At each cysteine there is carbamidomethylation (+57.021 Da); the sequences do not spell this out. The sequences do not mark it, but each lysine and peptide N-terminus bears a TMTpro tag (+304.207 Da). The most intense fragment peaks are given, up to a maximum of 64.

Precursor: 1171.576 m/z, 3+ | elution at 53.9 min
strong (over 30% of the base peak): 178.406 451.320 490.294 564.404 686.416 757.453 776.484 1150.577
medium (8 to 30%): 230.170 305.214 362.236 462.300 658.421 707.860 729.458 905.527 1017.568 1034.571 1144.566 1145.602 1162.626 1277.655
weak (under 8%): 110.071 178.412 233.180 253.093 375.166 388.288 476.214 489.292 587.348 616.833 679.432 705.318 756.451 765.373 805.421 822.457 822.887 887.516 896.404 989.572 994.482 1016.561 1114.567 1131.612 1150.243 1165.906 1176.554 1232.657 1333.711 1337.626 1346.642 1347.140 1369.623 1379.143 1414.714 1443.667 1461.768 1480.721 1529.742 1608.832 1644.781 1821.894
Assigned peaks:
immonium H: 110.071
int(DH): 253.093
whole tag: 305.214
b(1): 362.236
int(PYN): 375.166
y(1): 451.320
a(2): 462.300
int(PYNT): 476.214
b(2): 490.294
y(2): 564.404
b(3): 587.348
a(4): 658.421
y(3): 679.432
b(4): 686.416
int(PYNTTQ): 705.318
y(9)++: 707.860
a(5): 729.458
b(5): 757.453
y(10)++: 765.373
y(4): 776.484
y(11)++: 822.887
y(5)-H2O: 887.516
y(12)++: 896.404
y(5): 905.527
a(7): 989.572
y(6)-H2O: 1016.561
b(7): 1017.568
y(6): 1034.571
b(8): 1131.612
y(7)-NH3: 1145.602
parent-CH4SO+++: 1150.243
y(7): 1162.626
parent-NH3+++: 1165.906
b(9): 1232.657
y(8): 1277.655
b(10): 1333.711
y(20)-H2O++: 1369.623
y(9): 1414.714
b(11): 1461.768
y(10): 1529.742
b(12): 1608.832
y(11): 1644.781
Call: GQPVAPYNTTQFLM[Oxidation]DDHDQEEPDLK (high, 99%)
Matched intensity: 77%
Cleavages seen: 23 of 24
Protein match: Protein HEXIM1 (HEXIM1, O94992)
Protein positions: 197-221
Organism: Homo sapiens
Stretches of unproven order: P6-Y7

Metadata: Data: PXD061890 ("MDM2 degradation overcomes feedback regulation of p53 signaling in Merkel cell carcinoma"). The material is from Homo sapiens. Digestion was done with trypsin. MS instrument: Orbitrap Fusion Lumos | fragmentation: HCD.